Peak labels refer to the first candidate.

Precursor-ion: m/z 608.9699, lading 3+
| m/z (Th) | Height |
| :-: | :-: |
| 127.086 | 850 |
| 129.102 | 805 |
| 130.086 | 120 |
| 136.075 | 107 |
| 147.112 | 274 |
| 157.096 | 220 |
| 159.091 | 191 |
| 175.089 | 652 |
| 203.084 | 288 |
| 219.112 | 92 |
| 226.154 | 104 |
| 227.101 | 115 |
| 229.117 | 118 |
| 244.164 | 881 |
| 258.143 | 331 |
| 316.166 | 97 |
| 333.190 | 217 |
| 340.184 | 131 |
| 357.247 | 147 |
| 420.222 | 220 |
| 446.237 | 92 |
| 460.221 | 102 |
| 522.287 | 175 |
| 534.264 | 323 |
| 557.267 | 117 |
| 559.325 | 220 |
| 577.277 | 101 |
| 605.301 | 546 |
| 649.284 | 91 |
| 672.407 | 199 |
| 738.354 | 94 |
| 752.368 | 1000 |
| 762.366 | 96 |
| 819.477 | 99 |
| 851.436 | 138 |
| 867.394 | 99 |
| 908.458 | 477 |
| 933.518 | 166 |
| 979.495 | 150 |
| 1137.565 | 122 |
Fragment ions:
147.112 y1 +K
333.190 y2 +W
420.222 y3 +S
534.264 y4 +N
605.301 y5 +A
752.368 y6 +F
851.436 y7 +V
908.458 y8 +G
979.495 y9 +A
1137.565 y11 +GT
203.084 b2 +AM
460.221 b5 +SGL
129.102 y1-H2O
130.086 y1-NH3
316.166 y2-NH3
175.089 a2
157.096 int. GV
219.112 int. FA
229.117 int. VE
258.143 int. SGL
159.091 immonium W
Top hit: AMSGLVEGTAGVFANSWK
ID confidence: very high
Formula: C81H125N21O25S; Calculated mass: 1823.8876 Da; Mass error: +0.1 ppm; Cleavages seen: 12 of 17; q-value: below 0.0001; Protein match: VWFD domain-containing protein (A0A671UB16); Location: 466-483; Organism: Sparus aurata; Precursor neutral mass: 1823.888 Da; Order not shown by the fragments: A1-M2, S3-L5, V6-E7, G8-T9

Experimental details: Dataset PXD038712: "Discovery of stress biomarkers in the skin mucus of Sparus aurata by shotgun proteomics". Biological source: Sparus aurata. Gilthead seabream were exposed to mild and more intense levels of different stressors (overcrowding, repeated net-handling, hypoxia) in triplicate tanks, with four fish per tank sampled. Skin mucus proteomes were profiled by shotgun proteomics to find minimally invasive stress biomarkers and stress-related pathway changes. Protease: trypsin. Tandem mass spectra were obtained on Q Exactive.